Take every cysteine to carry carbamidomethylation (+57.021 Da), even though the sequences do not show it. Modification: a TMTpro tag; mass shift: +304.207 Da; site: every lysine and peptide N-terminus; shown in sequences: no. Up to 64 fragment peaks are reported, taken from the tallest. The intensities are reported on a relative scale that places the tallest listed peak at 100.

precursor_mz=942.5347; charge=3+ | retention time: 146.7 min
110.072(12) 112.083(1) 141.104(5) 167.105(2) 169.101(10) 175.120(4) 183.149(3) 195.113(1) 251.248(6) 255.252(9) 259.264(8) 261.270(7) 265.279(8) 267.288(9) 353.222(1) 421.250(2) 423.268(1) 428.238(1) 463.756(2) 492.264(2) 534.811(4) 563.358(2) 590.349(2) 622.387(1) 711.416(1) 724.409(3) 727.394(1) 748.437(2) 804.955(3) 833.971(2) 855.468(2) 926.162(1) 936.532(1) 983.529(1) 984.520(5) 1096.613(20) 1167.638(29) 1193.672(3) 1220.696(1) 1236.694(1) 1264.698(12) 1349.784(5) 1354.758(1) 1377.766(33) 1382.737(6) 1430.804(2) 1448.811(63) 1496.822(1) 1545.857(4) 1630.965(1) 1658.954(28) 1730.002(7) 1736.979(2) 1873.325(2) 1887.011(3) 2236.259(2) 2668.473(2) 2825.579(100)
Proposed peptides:
  LGDQHAGLPALAPIPPAEVSGLEIR (confidence 0.99)
Modifications: only the fixed ones; Elemental formula: C121[13C]7H210N32[15N]2O37; Theoretical neutral mass: 2824.5772 Da; Mass error: +1.8 ppm; Bond coverage: 12 of 24; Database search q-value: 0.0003; Source protein: Thrombospondin-3 (Thbs3, G3HC49); Position in protein: 147-171; Order not shown by the fragments: L1-D3, Q4-H5, P15-I24
What each peak is:
imm(H) 110.072
y1 175.120
internal PP 195.113
internal PALA 353.222
b5²⁺ 428.238
b6²⁺ 463.756
b7²⁺ 492.264
internal PALAPI 563.358
b3 590.349
b5 855.468
p-H2O³⁺ 936.532
b7 983.529
b8 1096.613
y11 1167.638
b9 1193.672
b10 1264.698
a11 1349.784
b11 1377.766
b12-H2O 1430.804
b12 1448.811
b13 1545.857
a14 1630.965
b14 1658.954
y17 1730.002
y22 2236.259
p 2825.579

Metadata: Origin (species): Cricetulus griseus. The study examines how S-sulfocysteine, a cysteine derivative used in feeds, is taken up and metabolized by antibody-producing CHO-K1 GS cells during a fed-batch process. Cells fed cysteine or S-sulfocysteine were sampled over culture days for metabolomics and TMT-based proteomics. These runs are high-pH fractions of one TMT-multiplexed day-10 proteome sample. Recorded for this sample: run type: fraction series; strain: CHO-K1 GS; material: cells; extract: tryptic peptides, high pH reversed-phase fraction; fraction: fraction 3. Protein digestion was performed with trypsin. Which instrument? timsTOF Pro.